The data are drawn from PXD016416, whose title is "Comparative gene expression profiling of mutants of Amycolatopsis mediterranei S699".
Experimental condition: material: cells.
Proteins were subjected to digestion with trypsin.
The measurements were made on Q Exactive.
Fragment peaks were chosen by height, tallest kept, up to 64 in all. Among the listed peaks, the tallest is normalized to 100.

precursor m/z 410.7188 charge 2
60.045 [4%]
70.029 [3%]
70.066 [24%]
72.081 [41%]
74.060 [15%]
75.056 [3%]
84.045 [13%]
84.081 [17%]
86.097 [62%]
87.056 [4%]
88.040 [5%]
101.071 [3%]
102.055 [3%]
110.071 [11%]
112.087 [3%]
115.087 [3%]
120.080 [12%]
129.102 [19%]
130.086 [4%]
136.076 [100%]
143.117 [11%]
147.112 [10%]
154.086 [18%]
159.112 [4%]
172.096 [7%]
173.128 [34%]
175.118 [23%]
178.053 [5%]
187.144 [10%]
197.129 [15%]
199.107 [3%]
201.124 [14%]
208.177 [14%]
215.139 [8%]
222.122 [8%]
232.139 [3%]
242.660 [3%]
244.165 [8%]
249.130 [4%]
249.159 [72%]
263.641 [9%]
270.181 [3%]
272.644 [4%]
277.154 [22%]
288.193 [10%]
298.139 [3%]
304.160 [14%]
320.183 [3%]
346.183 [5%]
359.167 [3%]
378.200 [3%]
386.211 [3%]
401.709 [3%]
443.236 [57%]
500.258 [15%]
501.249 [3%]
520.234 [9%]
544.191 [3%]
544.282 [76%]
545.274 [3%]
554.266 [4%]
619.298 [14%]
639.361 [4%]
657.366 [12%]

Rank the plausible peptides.
YLTPNGR - firm, 99%

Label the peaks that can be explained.
- 136.076: imm. Y
- 544.282: y5
- 249.159: a2
- 86.097: imm. L/I
- 443.236: y4
- 70.066: imm. P
- 175.118: y1
- 277.154: b2
- 197.129: int LT-H2O
- 74.060: imm. T
- 657.366: y6
- 187.144: int LT-CO
- 263.641: y5-H2O++
- 222.122: y4++
- 215.139: int LT
- 346.183: y3
- 87.056: imm. N
- 639.361: y6-H2O
- 272.644: y5++
- 112.087: imm. R-NH3
- 232.139: y2
- 320.183: y6-H2O++
- 378.200: b3
- 199.107: int TP
- 401.709: precursor-H2O++

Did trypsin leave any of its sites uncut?
No missed sites.

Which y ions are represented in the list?
y1, y2, y3, y4, y5 and y6.